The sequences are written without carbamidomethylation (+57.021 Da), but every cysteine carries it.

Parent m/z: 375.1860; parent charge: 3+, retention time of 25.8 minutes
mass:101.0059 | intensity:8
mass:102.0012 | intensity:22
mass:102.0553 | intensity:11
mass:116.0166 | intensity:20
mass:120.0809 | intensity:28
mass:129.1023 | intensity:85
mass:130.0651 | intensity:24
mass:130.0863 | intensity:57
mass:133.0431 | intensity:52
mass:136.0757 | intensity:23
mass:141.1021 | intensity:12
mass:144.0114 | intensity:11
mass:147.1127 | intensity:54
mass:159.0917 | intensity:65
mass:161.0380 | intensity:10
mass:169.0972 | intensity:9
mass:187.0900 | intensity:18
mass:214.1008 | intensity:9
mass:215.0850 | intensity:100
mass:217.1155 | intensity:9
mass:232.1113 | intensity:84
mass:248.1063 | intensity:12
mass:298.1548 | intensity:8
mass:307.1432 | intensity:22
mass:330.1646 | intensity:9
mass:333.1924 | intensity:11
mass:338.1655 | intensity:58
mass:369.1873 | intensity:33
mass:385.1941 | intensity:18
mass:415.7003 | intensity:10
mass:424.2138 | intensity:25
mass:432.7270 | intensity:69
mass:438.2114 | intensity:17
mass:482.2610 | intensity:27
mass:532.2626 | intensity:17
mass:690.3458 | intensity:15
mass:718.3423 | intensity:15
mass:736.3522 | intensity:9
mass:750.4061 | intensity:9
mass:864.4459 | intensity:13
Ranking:
#1 CVNNRFWK (99%)
Modified residues: only the fixed ones
Precursor mass error: -2.8 ppm
Cleavages seen: 5 of 7
Neutral mass: 1122.536 Da
Order not fixed by the main ion series: N4-F6
Marked peaks:
mass:101.0059 | intensity:8 | assignment:?
mass:102.0012 | intensity:22 | assignment:?
mass:102.0553 | intensity:11 | assignment:?
mass:116.0166 | intensity:20 | assignment:?
mass:120.0809 | intensity:28 | assignment:imm(F)
mass:129.1023 | intensity:85 | assignment:y1-H2O
mass:130.0651 | intensity:24 | assignment:?
mass:130.0863 | intensity:57 | assignment:y1-NH3
mass:133.0431 | intensity:52 | assignment:a1
mass:136.0757 | intensity:23 | assignment:?
mass:141.1021 | intensity:12 | assignment:?
mass:144.0114 | intensity:11 | assignment:?
mass:147.1127 | intensity:54 | assignment:y1
mass:159.0917 | intensity:65 | assignment:imm(W)
mass:161.0380 | intensity:10 | assignment:?
mass:169.0972 | intensity:9 | assignment:?
mass:187.0900 | intensity:18 | assignment:?
mass:214.1008 | intensity:9 | assignment:?
mass:215.0850 | intensity:100 | assignment:?
mass:217.1155 | intensity:9 | assignment:?
mass:232.1113 | intensity:84 | assignment:a2
mass:248.1063 | intensity:12 | assignment:?
mass:298.1548 | intensity:8 | assignment:?
mass:307.1432 | intensity:22 | assignment:?
mass:330.1646 | intensity:9 | assignment:?
mass:333.1924 | intensity:11 | assignment:y2
mass:338.1655 | intensity:58 | assignment:?
mass:369.1873 | intensity:33 | assignment:prec-H2O^3
mass:385.1941 | intensity:18 | assignment:internal-NNR
mass:415.7003 | intensity:10 | assignment:?
mass:424.2138 | intensity:25 | assignment:y6-NH3^2
mass:432.7270 | intensity:69 | assignment:y6^2
mass:438.2114 | intensity:17 | assignment:?
mass:482.2610 | intensity:27 | assignment:y7^2
mass:532.2626 | intensity:17 | assignment:internal-NNRF
mass:690.3458 | intensity:15 | assignment:?
mass:718.3423 | intensity:15 | assignment:?
mass:736.3522 | intensity:9 | assignment:?
mass:750.4061 | intensity:9 | assignment:y5
mass:864.4459 | intensity:13 | assignment:y6

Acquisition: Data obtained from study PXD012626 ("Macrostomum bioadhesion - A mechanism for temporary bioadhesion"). The sample was obtained from Macrostomum lignano. Sample details: strain: DV1; material: adhesive footprints. Digestion: trypsin. MS instrument: Q Exactive | fragmentation: HCD.